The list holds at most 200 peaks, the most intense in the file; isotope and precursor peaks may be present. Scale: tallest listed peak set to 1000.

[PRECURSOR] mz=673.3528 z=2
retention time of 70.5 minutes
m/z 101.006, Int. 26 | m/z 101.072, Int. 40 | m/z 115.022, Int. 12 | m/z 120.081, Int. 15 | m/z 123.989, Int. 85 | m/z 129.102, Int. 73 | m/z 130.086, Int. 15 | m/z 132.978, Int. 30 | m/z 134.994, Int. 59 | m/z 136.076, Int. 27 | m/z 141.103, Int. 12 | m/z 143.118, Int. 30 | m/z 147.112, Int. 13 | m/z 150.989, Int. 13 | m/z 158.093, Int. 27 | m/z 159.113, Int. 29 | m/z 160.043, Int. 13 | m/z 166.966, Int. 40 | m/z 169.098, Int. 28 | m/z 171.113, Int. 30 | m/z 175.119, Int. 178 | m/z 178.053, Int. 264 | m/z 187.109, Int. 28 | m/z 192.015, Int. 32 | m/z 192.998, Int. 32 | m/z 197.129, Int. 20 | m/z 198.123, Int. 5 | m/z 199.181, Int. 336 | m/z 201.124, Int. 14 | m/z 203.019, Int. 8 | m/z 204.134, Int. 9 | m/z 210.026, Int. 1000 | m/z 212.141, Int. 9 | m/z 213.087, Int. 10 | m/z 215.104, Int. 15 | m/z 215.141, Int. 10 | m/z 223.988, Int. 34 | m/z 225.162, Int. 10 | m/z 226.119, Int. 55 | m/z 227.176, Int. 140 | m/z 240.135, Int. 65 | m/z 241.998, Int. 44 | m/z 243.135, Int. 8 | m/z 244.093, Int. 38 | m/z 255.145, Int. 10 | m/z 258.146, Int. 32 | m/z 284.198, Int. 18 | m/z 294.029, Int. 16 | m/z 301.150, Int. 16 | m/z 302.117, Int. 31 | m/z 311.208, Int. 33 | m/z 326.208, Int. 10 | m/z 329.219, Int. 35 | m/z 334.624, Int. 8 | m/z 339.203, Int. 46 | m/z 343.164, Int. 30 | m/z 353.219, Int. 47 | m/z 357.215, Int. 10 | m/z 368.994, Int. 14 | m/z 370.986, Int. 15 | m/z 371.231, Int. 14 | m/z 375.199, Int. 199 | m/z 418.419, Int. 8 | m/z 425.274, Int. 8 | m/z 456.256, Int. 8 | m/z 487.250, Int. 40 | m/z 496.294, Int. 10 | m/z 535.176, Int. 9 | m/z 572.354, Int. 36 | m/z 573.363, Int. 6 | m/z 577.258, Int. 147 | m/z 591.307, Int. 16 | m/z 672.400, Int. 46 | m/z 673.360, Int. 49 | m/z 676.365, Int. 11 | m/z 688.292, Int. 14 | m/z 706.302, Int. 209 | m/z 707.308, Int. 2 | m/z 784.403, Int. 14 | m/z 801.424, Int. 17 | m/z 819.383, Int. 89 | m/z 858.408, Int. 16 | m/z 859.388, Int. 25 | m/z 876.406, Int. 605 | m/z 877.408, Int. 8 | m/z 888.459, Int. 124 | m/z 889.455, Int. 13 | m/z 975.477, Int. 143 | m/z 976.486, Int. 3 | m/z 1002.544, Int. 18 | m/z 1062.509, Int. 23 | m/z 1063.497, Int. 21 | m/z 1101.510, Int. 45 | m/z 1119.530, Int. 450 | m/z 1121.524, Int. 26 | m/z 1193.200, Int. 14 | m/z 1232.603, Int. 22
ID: ILGSVGIESDAER
ID confidence: 0.99
Error: +1.9 ppm
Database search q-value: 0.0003
Order not fixed by the main ion series: S9-D10, A11-E12
Fragment annotation: 143.12 internal LG-CO | 158.09 y1-NH3 | 159.11 internal SV-CO | 169.10 internal SV-H2O | 171.11 internal LG | 175.12 y1 | 187.11 internal SV | 199.18 a2 | 215.14 internal IE-CO | 227.18 b2 | 240.14 internal LGS-H2O | 243.14 internal IE | 258.15 internal LGS | 284.20 b3 | 301.15 internal GSVG | 353.22 b4-H2O | 357.22 internal LGSV | 371.23 b4 | 375.20 y3 | 577.26 y5 | 688.29 y6-H2O | 706.30 y6 | 707.31 y6 M+1 | 819.38 y7 | 859.39 y8-NH3 | 876.41 y8 | 877.41 y8 M+1 | 975.48 y9 | 976.49 y9 M+1 | 1062.51 y10 | 1101.51 y11-H2O | 1119.53 y11 | 1232.60 y12

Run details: Sample from Ixodes scapularis. Experimental condition: material: salivary gland extracellular vesicles; time: partially fed adult female, 24 hours ex vivo culture; medium: L15C300 vesicle-free medium; extract: sucrose gradient vesicle fraction. For digestion, trypsin was used. Instrument for these spectra: Q Exactive HF.